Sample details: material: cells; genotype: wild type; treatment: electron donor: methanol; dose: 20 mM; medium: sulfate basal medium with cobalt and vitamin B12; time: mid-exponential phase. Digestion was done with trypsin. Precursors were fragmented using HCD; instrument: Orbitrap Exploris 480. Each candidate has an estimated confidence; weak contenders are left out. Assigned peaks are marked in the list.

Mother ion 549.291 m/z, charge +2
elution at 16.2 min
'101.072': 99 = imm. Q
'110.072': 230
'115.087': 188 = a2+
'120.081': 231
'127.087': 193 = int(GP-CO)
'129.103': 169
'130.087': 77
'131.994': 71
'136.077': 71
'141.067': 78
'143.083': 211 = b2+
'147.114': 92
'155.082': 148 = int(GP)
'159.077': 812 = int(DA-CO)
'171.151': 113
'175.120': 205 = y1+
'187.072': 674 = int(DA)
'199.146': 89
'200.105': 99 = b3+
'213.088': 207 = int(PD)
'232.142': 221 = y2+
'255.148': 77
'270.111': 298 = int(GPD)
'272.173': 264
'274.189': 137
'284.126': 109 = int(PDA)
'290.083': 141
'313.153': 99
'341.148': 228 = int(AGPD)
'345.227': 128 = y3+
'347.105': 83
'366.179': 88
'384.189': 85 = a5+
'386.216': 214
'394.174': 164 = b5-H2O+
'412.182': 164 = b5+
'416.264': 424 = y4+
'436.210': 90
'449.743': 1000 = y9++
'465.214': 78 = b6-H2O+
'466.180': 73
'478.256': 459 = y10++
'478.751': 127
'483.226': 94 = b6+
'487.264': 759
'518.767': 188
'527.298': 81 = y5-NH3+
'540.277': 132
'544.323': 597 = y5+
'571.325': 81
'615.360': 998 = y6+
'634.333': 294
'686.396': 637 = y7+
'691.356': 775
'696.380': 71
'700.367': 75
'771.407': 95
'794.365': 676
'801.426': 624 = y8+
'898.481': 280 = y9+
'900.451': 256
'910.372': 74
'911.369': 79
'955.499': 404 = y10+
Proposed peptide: AAGPDAAQALGR (confidence 99%)
Modified residues: none; Elemental formula: C45H76N16O16; Theoretical neutral mass: 1096.5625 Da; Matched intensity: 62%; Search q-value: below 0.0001